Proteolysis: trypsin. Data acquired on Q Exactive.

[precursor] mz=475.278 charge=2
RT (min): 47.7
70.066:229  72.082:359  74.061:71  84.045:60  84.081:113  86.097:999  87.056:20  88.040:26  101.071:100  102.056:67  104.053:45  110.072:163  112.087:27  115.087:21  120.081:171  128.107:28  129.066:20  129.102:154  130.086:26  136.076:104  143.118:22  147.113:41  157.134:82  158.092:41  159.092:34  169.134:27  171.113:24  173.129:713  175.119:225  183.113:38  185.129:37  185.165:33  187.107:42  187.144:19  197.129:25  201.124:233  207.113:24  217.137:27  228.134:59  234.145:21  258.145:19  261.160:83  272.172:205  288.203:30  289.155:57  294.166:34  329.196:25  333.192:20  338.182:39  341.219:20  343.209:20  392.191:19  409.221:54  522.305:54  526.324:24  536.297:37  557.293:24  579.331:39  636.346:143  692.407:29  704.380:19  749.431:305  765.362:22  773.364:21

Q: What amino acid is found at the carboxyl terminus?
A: Residue: arginine (R).

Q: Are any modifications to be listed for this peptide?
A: None.

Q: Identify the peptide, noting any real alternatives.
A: TVLNLAYR (prob. 0.99)

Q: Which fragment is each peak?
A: {"72.082": "V immonium", "74.061": "a1+", "86.097": "L/I immonium", "87.056": "N immonium", "112.087": "R-NH3 immonium", "136.076": "Y immonium", "157.134": "int. LA-CO", "158.092": "y1-NH3+", "173.129": "a2+", "175.119": "y1+", "183.113": "b2-H2O+", "185.129": "int. LA", "201.124": "b2+", "228.134": "int. LN", "338.182": "y2+", "341.219": "int. LNL", "392.191": "y3-NH3+", "409.221": "y3+", "522.305": "y4+", "636.346": "y5+", "749.431": "y6+"}

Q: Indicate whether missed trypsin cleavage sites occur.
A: No missed sites.

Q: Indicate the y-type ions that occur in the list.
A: y1, y2, y3, y4, y5 and y6.